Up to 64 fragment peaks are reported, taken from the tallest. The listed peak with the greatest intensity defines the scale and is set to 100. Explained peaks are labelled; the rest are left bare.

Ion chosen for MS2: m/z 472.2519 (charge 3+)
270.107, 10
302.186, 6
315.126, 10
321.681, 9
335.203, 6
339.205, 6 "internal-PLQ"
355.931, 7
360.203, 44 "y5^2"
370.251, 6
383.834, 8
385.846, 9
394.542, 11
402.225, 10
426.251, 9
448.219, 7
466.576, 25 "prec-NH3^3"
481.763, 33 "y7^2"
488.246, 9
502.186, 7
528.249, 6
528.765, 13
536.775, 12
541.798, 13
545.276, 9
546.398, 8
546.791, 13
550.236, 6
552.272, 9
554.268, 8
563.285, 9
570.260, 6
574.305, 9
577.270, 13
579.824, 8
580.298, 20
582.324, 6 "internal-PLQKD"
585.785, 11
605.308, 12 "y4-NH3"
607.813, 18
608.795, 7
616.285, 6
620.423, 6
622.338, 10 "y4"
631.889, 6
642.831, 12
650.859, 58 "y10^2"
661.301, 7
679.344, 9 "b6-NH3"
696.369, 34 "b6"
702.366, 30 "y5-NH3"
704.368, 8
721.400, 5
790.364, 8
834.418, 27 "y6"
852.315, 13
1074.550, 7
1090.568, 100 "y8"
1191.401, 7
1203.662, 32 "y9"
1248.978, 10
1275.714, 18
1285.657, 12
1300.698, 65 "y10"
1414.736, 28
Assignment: NPLQKDPQYRR
Conf.: 99%
Not ruled out: none found
Modifications: none; Calculated monoisotopic mass: 1413.7477 Da; Precursor mass error: -9.8 ppm; Bond coverage: 7 of 10; Taxon: Homo sapiens; Neutral mass: 1413.734 Da

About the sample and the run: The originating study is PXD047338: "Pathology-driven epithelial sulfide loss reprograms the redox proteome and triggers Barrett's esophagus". Biological source: Homo sapiens. Recorded for this sample: material: esophageal biopsy. Proteins were subjected to digestion with trypsin. Note that the instrument was timsTOF Pro 2.